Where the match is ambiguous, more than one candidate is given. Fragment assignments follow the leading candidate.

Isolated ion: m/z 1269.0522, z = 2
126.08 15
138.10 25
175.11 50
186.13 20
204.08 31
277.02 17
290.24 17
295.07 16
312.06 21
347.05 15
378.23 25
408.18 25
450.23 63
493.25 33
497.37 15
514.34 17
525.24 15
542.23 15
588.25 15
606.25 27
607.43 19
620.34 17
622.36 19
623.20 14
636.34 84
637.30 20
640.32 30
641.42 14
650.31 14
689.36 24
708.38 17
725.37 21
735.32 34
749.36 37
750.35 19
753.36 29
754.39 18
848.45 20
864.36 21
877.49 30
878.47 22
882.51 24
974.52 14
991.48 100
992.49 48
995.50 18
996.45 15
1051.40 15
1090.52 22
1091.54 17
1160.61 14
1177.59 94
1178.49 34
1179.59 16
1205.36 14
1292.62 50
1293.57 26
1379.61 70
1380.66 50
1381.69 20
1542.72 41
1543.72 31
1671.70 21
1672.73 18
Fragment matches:
175.11	y(1) +R
290.24	y(2) +D
450.23	y(3) +C(+57.02)
636.34	y(4) +W
749.36	y(5) +L
877.49	y(6) +Q
991.48	y(7) +N
1090.52	y(8) +V
1177.59	y(9) +S
1292.62	y(10) +D
1379.61	y(11) +S
1542.72	y(12) +Y
1671.70	y(13) +E
606.25	b(5)
753.36	b(6) +F
995.50	b(8) +LE
974.52	y(7)-NH3
1160.61	y(9)-NH3
312.06	b(3)-H2O
588.25	b(5)-H2O
735.32	b(6)-H2O
848.45	b(7)-H2O
725.37	a(6)
637.30	y(4) isotope
750.35	y(5) isotope
754.39	b(6) isotope
992.49	y(7) isotope
1091.54	y(8) isotope
1178.49	y(9) isotope
1293.57	y(10) isotope
1380.66	y(11) isotope
1543.72	y(12) isotope
1672.73	y(13) isotope
Interpretation: IDTEM(+15.99)FLEYSDSVNQLWC(+57.02)DR - firm, 99%
Modified residues: oxidation on M5 and carbamidomethylation on C18
Precursor mass error: +0.5 ppm
Matched intensity: 66%
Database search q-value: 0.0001
Source protein: Uncharacterized protein (A0A913Y4T4)
Position in protein: 119-138
Measured neutral mass: 2536.090 Da

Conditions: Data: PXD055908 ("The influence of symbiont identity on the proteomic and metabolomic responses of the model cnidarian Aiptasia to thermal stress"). This one is from Exaiptasia diaphana. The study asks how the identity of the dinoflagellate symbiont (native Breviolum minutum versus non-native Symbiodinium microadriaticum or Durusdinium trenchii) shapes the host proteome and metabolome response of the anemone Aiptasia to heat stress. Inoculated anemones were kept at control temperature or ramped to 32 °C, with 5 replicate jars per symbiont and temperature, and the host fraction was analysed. Proteins were digested with trypsin. The instrument in this experiment was Orbitrap Fusion Lumos; ions were fragmented by HCD. MS2 resolution: low (0.5 m/z tolerance).